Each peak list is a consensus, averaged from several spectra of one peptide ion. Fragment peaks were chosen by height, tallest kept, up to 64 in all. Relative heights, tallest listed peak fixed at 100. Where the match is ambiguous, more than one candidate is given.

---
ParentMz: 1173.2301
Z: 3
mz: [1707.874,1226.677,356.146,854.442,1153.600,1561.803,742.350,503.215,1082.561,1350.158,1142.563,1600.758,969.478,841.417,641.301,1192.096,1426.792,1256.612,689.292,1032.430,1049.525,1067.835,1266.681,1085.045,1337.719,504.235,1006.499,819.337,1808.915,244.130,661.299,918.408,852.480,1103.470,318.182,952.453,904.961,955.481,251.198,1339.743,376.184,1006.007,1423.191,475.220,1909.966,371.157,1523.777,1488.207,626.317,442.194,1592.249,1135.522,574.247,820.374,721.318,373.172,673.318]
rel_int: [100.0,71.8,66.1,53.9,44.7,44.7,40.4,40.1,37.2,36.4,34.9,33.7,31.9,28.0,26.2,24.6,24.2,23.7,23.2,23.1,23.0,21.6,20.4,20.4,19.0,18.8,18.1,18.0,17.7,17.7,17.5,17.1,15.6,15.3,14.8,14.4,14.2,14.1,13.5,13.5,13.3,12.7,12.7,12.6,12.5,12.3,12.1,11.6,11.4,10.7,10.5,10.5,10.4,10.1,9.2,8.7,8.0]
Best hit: AFVPEEFWEVDASTTTPSGEALALQVTHQNDK (0.99)
Formula: C156H233N39O54; Calculated monoisotopic mass: 3516.6685 Da; Matched intensity: 69%; Backbone bonds with an ion: 21 of 31; Organism: Escherichia coli
Ions assigned: 1707.87 (y16); 356.15 (int PEE); 854.44 (y16²⁺); 1153.60 (y10); 742.35 (y6); 503.22 (int PEEF); 1082.56 (y9); 1142.56 (y22²⁺); 1600.76 (y29²⁺); 969.48 (y8); 841.42 (y7); 641.30 (y5); 1192.10 (y23²⁺); 1256.61 (y24²⁺); 689.29 (int PEEFW); 1049.53 (y20²⁺); 1266.68 (y11); 1085.05 (y21²⁺); 1337.72 (y12); 1006.50 (y19²⁺+i); 1808.92 (y17); 244.13 (y2-H2O); 318.18 (b3); 952.45 (y8-NH3); 904.96 (y17²⁺); 955.48 (y18²⁺); 376.18 (y3); 1006.01 (y19²⁺); 1423.19 (y26²⁺); 1909.97 (y18); 371.16 (int PSGE); 1523.78 (y14); 442.19 (int PSGEA); 1592.25 (y29-NH3²⁺); 1135.52 (b9); 373.17 (int VDAS); 673.32 (b6)

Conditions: Sample species: Escherichia coli. For these spectra the fragmentation method was HCD.